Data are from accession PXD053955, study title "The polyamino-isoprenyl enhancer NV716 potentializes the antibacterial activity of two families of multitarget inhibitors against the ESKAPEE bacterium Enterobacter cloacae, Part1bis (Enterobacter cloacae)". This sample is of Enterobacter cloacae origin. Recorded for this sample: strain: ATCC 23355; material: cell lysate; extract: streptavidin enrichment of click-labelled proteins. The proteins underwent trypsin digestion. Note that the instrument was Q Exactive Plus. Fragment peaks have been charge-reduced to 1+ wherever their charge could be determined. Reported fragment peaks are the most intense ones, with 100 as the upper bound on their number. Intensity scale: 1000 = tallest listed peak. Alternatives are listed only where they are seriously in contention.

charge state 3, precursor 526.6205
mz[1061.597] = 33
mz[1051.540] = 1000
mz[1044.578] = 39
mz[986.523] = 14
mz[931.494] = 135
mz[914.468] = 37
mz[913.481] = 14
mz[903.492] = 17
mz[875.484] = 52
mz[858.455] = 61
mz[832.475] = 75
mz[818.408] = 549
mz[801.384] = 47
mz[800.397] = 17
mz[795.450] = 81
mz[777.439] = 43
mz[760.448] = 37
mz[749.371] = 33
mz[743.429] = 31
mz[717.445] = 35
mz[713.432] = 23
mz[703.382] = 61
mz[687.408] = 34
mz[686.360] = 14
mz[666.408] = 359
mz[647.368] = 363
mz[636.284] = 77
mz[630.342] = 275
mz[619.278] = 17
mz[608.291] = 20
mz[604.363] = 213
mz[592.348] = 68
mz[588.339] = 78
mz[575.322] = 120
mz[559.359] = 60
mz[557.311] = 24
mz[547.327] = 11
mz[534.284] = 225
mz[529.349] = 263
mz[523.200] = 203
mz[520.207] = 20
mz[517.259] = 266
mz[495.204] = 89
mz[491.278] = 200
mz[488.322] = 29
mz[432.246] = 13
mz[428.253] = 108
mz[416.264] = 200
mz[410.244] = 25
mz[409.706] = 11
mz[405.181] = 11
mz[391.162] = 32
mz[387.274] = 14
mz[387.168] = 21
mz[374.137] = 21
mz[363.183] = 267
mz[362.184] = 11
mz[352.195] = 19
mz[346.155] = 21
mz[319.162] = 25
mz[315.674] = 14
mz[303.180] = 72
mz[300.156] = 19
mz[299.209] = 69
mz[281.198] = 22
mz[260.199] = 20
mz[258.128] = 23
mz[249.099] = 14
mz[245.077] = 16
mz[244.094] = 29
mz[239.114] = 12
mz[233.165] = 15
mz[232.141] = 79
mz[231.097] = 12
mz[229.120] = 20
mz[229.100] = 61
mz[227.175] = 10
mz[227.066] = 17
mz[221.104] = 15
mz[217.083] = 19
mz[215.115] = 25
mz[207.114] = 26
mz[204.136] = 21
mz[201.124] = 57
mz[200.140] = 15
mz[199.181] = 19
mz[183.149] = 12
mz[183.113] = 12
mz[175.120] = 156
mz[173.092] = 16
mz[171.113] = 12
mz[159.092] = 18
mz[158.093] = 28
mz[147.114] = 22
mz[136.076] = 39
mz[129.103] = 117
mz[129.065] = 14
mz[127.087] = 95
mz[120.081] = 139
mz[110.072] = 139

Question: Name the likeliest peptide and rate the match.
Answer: KAVEFQDILK[+43.0058]MGR
Match probability: 90%
Other candidates: none in contention

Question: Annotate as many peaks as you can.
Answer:
  120.081 imm F
  158.093 y1-NH3
  171.113 internal-AV
  175.120 y1
  183.113 b2-NH3
  199.181 internal-IL-CO
  200.140 b2
  201.124 internal-VE-CO
  215.115 y2-NH3
  227.175 internal-IL
  229.120 internal-VE
  232.141 y2
  244.094 internal-QD
  281.198 b3-H2O
  299.209 b3
  300.156 internal-AVE
  315.674 y5-NH3²⁺
  346.155 y3-NH3
  352.195 b6²⁺
  363.183 y3
  387.168 internal-EFQ-H2O
  391.162 internal-FQD
  405.181 internal-EFQ
  409.706 b7²⁺
  410.244 b4-H2O
  428.253 b4
  517.259 y4-NH3
  520.207 internal-EFQD
  534.284 y4
  547.327 a5
  557.311 b5-H2O
  575.322 b5
  630.342 y5-NH3
  647.368 y5
  686.360 b6-NH3
  703.382 b6
  743.429 y6-NH3
  760.448 y6
  800.397 b7-H2O
  801.384 b7-NH3
  818.408 b7
  858.455 y7-NH3
  875.484 y7
  903.492 a8
  913.481 b8-H2O
  914.468 b8-NH3
  931.494 b8
  986.523 y8-NH3
  1044.578 b9

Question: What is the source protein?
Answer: Aspartate ammonia-lyase (TUM16652_04680, A0ABD0BP20), residues 177 to 189 (not unique: other genes encoding it, 2).

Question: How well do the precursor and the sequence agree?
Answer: Error in ppm: +0.1 (calculated m/z 526.6205).